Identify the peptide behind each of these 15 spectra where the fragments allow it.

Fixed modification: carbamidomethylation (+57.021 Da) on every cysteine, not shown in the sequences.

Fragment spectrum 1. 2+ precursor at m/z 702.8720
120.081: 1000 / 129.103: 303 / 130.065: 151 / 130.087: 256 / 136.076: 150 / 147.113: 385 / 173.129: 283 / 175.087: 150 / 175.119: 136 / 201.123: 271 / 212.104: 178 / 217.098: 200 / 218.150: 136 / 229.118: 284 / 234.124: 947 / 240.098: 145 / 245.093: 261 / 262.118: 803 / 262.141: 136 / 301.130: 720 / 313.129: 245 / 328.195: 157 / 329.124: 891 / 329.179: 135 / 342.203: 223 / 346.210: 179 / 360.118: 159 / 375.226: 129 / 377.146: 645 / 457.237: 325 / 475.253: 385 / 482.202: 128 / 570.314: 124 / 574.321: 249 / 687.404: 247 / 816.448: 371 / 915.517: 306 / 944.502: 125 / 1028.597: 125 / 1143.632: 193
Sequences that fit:
1. NFDLVELVEQAK: 0.99
Mass error: -0.1 ppm; Bonds covered: 10 of 11; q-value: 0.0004; Neutral mass: 1403.729 Da
Identified fragments: imm F 120.081 | a2 234.124 | b2 262.118 | b3 377.146 | y1 147.113 | y4 475.253 | y7 816.448 | y4-H2O 457.237 | y8 915.517 | y1-H2O 129.103 | int(DL) 229.118 | y2-NH3 201.123 | b2-NH3 245.093 | y1-NH3 130.087 | y5 574.321 | y6 687.404 | int(LVE) 342.203 | y10 1143.632 | y3 346.210 | b3-NH3 360.118 | y2 218.150 | y3-NH3 329.179 | y9 1028.597

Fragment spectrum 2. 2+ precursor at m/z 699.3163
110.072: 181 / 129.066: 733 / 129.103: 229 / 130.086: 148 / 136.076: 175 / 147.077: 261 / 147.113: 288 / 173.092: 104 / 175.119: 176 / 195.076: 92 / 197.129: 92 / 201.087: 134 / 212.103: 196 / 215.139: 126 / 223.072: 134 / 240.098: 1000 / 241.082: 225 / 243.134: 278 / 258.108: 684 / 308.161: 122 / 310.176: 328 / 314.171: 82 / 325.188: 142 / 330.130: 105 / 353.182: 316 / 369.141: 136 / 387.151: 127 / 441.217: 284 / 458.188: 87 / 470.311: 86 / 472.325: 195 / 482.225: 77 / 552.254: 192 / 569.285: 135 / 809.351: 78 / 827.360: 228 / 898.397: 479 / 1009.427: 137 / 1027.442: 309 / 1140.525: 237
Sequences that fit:
1. EQLEAEEQMYK: 0.99
Mass error: +0.0 ppm; Bonds covered: 7 of 10; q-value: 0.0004; Neutral mass: 1396.618 Da
Identified fragments: b2-H2O 240.098 | b2 258.108 | y7 898.397 | y2 310.176 | b3-H2O 353.182 | y8 1027.442 | y1 147.113 | y3 441.217 | int(LE) 243.134 | y9 1140.525 | y1-H2O 129.103 | y6 827.360 | b2-NH3 241.082 | y4-NH3 552.254 | imm Y 136.076 | y1-NH3 130.086 | y8-H2O 1009.427 | int(EEQ-H2O) 369.141 | int(EA) 201.087 | int(EEQ) 387.151 | int(LE-CO) 215.139 | int(EAE) 330.130 | int(EA-CO) 173.092 | int(AEEQ) 458.188 | int(LEA) 314.171 | y6-H2O 809.351 | b4-H2O 482.225

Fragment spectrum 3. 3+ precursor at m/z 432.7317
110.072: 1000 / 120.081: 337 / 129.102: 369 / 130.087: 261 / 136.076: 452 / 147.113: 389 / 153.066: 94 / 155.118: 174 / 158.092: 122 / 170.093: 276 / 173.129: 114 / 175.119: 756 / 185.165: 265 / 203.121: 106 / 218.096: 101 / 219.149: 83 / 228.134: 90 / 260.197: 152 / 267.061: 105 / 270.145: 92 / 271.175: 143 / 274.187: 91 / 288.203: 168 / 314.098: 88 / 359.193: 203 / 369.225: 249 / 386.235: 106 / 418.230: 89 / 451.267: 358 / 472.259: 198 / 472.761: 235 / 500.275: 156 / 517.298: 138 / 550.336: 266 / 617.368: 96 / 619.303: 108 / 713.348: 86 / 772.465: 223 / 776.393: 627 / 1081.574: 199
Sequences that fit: unidentified
Neutral mass: 1295.173 Da

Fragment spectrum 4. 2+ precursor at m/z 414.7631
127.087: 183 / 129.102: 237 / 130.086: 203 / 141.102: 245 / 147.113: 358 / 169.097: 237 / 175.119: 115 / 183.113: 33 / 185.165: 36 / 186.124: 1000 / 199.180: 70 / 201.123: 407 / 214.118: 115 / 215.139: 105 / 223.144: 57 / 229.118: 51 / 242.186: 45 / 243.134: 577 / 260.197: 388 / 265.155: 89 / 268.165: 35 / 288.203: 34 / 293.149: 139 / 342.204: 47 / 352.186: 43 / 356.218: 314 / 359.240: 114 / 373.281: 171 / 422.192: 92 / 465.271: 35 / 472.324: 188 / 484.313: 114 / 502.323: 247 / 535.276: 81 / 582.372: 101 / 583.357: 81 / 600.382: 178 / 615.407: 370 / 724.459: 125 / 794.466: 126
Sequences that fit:
1. NVLEIIK: 0.50
2. NVLEILK: 0.40
Neutral mass: 827.512 Da
Identified fragments, assuming the first: a2 186.124 | int(LE) 243.134 | y2 260.197 | y5 615.407 | y1 147.113 | int(LEI) 356.218 | y4 502.323 | y1-H2O 129.102 | y1-NH3 130.086 | y3 373.281 | b2 214.118 | y4-H2O 484.313 | int(LE-CO) 215.139 | int(VLE) 342.204 | y2-H2O 242.186

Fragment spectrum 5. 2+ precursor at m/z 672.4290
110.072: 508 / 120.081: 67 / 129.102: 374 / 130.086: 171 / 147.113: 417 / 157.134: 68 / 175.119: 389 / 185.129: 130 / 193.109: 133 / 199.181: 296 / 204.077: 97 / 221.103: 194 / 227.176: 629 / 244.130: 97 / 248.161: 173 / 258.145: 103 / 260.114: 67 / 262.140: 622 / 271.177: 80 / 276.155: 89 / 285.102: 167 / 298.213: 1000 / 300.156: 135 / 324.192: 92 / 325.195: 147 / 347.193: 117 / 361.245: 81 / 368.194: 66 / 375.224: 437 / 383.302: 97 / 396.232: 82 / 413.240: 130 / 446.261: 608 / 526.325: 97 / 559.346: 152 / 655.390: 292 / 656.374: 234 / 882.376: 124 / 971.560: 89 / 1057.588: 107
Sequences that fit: no peptide assigned
Neutral mass: 1342.843 Da

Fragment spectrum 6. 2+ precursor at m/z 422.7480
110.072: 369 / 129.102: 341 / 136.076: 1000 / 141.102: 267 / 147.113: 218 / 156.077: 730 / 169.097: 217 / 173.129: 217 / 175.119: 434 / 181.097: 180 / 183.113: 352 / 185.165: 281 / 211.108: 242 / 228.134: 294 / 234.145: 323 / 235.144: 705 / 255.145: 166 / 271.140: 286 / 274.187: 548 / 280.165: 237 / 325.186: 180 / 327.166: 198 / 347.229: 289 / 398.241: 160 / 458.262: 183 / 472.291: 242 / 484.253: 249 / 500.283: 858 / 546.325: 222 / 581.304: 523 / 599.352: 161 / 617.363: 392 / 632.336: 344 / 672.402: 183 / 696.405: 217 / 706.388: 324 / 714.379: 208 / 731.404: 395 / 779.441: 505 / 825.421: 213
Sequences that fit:
1. LNAAQLSK: 0.95
Mass error: +0.0 ppm; Bonds covered: 6 of 7; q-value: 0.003; Neutral mass: 843.481 Da
Identified fragments: y7 731.404 | y6 617.363 | y1-H2O 129.102 | y2 234.145 | b2 228.134 | y3 347.229 | int(AAQ) 271.140 | b2-NH3 211.108 | y5 546.325 | y1 147.113 | y7-NH3 714.379 | y4-NH3 458.262 | y6-H2O 599.352

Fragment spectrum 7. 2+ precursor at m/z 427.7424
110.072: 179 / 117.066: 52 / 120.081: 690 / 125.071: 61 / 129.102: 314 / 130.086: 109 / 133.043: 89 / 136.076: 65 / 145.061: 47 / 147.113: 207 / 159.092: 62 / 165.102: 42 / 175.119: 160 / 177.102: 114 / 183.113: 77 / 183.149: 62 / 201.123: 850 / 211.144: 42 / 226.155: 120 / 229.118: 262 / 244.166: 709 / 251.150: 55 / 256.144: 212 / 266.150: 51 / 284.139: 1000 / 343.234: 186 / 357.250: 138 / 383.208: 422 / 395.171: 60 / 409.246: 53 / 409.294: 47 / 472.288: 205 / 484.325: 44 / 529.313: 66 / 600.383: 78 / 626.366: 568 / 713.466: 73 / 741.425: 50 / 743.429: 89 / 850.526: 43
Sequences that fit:
1. VEPWVPK: 0.90
Mass error: +0.5 ppm; Bonds covered: 5 of 6; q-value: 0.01; Species: Spodoptera frugiperda; Neutral mass: 853.470 Da
Identified fragments: a2 201.123 | y2 244.166 | y5 626.366 | int(PWV) 383.208 | y1-H2O 129.102 | b2 229.118 | y1 147.113 | y3 343.234 | y2-H2O 226.155 | y1-NH3 130.086 | y4 529.313 | imm W 159.092

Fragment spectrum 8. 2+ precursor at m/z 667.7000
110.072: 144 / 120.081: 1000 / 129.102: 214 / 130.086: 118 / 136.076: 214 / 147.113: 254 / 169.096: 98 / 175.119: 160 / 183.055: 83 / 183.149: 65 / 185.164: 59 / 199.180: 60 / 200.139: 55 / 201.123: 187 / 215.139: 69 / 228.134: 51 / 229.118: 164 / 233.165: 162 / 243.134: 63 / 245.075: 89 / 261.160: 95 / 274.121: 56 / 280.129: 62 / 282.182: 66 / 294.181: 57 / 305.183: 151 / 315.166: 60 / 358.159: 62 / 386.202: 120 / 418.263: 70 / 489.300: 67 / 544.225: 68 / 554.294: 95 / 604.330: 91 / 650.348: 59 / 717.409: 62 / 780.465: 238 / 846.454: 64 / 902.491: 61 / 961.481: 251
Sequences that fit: no reliable match
Neutral mass: 1333.385 Da

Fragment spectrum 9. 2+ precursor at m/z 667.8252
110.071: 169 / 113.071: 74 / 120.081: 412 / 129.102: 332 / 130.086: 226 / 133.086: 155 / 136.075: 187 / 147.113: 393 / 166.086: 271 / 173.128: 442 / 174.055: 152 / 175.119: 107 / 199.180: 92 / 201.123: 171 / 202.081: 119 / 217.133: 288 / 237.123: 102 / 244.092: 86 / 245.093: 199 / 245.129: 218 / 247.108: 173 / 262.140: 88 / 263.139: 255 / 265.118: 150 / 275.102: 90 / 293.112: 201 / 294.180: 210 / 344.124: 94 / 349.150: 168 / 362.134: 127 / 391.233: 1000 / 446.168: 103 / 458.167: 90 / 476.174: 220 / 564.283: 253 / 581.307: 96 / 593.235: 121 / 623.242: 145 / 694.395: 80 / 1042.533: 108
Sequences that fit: none found
Neutral mass: 1333.636 Da

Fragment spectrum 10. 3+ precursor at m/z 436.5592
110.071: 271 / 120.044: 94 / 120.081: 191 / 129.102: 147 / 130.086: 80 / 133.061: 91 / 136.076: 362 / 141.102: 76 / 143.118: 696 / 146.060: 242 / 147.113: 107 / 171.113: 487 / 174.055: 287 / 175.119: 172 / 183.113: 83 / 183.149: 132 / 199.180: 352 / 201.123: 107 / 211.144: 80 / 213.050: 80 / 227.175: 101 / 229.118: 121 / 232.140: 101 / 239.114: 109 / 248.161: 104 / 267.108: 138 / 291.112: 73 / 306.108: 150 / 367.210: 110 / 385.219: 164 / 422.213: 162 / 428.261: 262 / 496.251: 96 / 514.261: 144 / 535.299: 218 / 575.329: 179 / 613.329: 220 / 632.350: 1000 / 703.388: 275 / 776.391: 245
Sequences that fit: none found
Neutral mass: 1306.656 Da

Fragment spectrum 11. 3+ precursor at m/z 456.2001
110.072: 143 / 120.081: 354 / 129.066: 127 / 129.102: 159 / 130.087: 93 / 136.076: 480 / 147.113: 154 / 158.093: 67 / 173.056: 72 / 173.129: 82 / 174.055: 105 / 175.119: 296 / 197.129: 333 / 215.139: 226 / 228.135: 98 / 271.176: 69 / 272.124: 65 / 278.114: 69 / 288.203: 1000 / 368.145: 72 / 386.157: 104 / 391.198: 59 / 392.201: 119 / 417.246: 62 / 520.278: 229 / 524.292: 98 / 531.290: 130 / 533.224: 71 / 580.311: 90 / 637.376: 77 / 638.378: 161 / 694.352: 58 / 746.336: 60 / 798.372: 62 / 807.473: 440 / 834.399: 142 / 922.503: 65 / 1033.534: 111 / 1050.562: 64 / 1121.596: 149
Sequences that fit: no peptide assigned
Neutral mass: 1365.578 Da

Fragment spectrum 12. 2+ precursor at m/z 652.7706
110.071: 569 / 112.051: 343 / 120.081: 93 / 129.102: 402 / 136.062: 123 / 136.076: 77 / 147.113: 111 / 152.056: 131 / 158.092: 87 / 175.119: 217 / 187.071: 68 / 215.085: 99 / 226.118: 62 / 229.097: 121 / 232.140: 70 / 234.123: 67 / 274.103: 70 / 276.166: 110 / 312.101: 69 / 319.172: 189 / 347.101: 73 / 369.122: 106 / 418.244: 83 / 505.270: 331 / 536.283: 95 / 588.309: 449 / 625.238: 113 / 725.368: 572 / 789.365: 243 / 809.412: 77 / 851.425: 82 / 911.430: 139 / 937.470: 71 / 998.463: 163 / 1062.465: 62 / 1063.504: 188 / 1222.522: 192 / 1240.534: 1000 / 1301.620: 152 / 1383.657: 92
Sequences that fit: none found
Neutral mass: 1303.527 Da

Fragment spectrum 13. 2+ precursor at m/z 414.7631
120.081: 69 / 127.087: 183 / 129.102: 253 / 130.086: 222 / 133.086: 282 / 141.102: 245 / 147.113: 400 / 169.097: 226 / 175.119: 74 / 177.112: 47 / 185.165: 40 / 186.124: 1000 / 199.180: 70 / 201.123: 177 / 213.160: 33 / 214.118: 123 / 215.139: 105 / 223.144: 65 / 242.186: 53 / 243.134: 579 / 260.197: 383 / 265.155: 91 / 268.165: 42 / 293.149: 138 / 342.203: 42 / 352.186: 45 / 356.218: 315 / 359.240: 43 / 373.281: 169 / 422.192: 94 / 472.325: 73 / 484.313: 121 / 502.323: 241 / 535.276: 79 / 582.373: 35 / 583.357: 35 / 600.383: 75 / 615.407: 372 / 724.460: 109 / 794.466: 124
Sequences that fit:
1. NVLEIIK: 0.50
2. NVLEILK: 0.40
Neutral mass: 827.512 Da
Identified fragments, assuming the first: a2 186.124 | int(LE) 243.134 | y1 147.113 | y2 260.197 | y5 615.407 | int(LEI) 356.218 | y1-H2O 129.102 | y4 502.323 | y1-NH3 130.086 | y3 373.281 | b2 214.118 | y4-H2O 484.313 | int(LE-CO) 215.139 | y2-H2O 242.186 | int(VLE) 342.203 | int(VL-CO) 185.165 | int(VL) 213.160

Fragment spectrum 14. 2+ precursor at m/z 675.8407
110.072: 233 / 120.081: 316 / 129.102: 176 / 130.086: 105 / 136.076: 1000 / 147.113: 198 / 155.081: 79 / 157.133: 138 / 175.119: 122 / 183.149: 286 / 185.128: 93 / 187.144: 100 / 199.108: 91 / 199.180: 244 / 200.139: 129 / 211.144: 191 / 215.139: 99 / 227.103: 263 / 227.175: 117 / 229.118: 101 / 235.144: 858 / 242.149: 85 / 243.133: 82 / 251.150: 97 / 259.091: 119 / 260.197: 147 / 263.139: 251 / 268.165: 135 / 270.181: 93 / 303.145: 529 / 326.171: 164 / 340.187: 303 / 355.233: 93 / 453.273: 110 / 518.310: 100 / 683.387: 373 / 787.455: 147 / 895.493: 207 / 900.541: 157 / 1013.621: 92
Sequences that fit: no confident match
Neutral mass: 1349.667 Da

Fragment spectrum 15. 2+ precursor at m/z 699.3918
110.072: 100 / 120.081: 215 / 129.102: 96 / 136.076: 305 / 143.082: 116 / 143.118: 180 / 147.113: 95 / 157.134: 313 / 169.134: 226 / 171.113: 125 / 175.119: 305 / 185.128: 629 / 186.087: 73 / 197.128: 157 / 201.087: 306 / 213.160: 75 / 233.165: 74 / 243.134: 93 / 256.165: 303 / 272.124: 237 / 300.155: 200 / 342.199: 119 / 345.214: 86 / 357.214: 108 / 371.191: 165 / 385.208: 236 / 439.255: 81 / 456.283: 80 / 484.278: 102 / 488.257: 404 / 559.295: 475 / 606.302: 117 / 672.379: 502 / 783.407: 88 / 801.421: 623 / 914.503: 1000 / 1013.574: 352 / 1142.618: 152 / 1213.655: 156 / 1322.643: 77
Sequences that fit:
1. ALANLPVEVCLAK: 0.25
Neutral mass: 1396.769 Da
Identified fragments: b2 185.128 | y7-NH3 801.421 | a2 157.134 | b3 256.165 | y11 1213.655 | y10 1142.618 | y1-H2O 129.102 | y1 147.113 | int(LPVE) 439.255

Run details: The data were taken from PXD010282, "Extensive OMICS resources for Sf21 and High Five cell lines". Species in the dataset: Spodoptera frugiperda and Trichoplusia ni. Digestion: trypsin. The software merged each recognised isotope cluster into one peak at charge 1.